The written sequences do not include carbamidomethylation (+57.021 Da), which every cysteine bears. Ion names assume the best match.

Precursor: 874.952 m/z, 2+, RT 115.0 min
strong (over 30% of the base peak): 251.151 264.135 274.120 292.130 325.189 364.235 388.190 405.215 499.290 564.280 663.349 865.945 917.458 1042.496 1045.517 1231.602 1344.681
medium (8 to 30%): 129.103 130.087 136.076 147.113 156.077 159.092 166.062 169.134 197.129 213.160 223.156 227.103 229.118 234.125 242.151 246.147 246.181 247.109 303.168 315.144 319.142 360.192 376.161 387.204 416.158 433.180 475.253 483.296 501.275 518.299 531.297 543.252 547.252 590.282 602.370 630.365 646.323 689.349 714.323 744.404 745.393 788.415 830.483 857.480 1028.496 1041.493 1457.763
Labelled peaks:
y1-H2O	129.103
y1-NH3	130.087
imm. Y	136.076
y1	147.113
imm. W	159.092
int(EV)	229.118
y2	246.181
a2	264.135
b2-H2O	274.120
b2	292.130
int(WQ)	315.144
b3-H2O	387.204
b3-NH3	388.190
b3	405.215
y4	475.253
b4-NH3	501.275
b4	518.299
y5	590.282
y6	689.349
y7	788.415
precursor-H2O 2+	865.945
y8	917.458
y9-NH3	1028.496
y9	1045.517
y10	1231.602
y11	1344.681
y12	1457.763
Call: QYIIWQEVVDNDVK
Certainty: 0.99
Modifications: none
Chemical formula: C80H121N19O25
Matched intensity: 54%
Cleavages seen: 11 of 13
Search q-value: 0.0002
Protein match: Beta-hexosaminidase (NEMVEDRAFT_v1g237718, A7RET7)
Neutral mass: 1747.889 Da
Order taken from the database: Q1-Y2, N11-D12

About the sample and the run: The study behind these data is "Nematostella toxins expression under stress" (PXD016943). The material is from Nematostella vectensis. Three female polyps per tube frozen in liquid nitrogen, lysed in 8 M urea/400 mM ammonium bicarbonate, centrifuged, BCA assay; 10 µg protein analysed by LC-MS/MS on Q Exactive Plus, label-free quantification, technical triplicates. Sample details: material: whole polyps (3 females pooled); strain: North Carolina population; treatment: control (20 °C, normal conditions). Digestion of the proteins employed trypsin. The fragments were produced by HCD.